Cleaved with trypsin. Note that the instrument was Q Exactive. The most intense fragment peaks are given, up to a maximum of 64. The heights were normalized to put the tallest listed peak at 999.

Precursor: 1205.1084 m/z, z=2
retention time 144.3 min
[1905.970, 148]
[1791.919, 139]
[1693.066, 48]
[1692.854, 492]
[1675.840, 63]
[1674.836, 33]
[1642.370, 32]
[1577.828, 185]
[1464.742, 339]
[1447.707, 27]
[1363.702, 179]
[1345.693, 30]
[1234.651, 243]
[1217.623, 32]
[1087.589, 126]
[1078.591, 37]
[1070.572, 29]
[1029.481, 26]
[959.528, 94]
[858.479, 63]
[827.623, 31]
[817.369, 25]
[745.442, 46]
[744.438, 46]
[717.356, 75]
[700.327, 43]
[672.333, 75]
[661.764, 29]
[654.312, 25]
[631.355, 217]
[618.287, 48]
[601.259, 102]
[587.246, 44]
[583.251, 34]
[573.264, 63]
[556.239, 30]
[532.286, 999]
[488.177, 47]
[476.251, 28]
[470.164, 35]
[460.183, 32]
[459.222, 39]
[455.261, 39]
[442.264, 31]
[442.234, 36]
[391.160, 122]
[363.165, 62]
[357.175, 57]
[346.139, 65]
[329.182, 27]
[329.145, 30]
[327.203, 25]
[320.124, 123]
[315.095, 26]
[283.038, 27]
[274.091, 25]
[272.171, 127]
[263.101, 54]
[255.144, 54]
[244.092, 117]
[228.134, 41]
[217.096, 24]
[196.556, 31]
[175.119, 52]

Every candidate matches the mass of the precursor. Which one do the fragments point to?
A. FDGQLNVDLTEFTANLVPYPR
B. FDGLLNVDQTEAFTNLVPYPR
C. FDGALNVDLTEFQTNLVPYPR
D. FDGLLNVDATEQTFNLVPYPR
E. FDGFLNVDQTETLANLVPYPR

Choice C (FDGALNVDLTEFQTNLVPYPR). Tally of matched b and y ions: 8 for A, 9 for B, 20 for C, 11 for D and 8 for E.

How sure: very high
What each peak is: 175.119 [y1], 228.134 [internal-LN], 244.092 [internal-DGA], 255.144 [y2-NH3], 263.101 [b2], 272.171 [y2], 320.124 [b3], 327.203 [internal-LNV], 329.145 [internal-NVD], 329.182 [internal-TNL], 357.175 [internal-DGAL], 363.165 [a4], 391.160 [b4], 532.286 [y4], 601.259 [b6-NH3], 618.287 [b6], 631.355 [y5], 700.327 [b7-NH3], 717.356 [b7], 744.438 [y6], 858.479 [y7], 959.528 [y8], 1029.481 [b10-NH3], 1087.589 [y9], 1217.623 [y10-NH3], 1234.651 [y10], 1345.693 [y11-H2O], 1363.702 [y11], 1447.707 [y12-NH3], 1464.742 [y12], 1577.828 [y13], 1674.836 [y14-H2O], 1675.840 [y14-NH3], 1692.854 [y14], 1791.919 [y15], 1905.970 [y16]